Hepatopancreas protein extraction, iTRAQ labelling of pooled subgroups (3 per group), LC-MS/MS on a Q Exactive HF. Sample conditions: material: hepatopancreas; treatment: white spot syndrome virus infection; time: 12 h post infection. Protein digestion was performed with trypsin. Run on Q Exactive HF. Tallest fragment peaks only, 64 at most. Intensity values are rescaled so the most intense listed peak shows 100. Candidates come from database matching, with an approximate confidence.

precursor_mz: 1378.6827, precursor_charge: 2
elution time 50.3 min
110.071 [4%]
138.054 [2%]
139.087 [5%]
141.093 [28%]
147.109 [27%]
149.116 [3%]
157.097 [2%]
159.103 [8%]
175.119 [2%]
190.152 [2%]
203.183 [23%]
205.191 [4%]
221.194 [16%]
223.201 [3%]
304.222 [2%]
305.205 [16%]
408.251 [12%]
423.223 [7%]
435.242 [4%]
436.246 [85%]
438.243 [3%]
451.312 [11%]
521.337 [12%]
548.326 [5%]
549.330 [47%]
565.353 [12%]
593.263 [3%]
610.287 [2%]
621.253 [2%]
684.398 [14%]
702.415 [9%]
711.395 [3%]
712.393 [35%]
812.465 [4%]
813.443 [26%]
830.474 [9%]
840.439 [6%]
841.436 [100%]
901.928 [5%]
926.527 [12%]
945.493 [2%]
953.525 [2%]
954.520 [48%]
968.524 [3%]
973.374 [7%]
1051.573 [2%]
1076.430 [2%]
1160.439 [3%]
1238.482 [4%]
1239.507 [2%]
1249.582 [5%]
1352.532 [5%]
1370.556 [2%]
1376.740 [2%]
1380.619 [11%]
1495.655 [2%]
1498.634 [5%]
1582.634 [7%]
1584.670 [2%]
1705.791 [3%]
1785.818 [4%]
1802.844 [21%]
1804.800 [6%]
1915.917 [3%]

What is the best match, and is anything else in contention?
(itraq8)-MLYELPPLDMGSC(cam)DQHNK(itraq8)
Match confidence: 99%
Runners-up: none

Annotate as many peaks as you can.
451.312: y_1+, 565.353: y_2+, 702.415: y_3+, 830.474: y_4+, 945.493: y_5+, 1249.582: y_8+, 1380.619: y_9+, 1495.655: y_10+, 1705.791: y_12+, 1802.844: y_13+, 901.928: y_13++, 1915.917: y_14+, 436.246: b_1+, 549.330: b_2+, 712.393: b_3+, 841.436: b_4+, 954.520: b_5+, 1051.573: b_6+, 1376.740: b_9+, 548.326: y_2-NH3+, 812.465: y_4-H2O+, 813.443: y_4-NH3+, 1785.818: y_13-NH3+, 408.251: a_1+, 521.337: a_2+, 684.398: a_3+, 926.527: a_5+, 423.223: PPLD internal, 110.071: immonium H

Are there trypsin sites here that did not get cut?
The peptide contains none.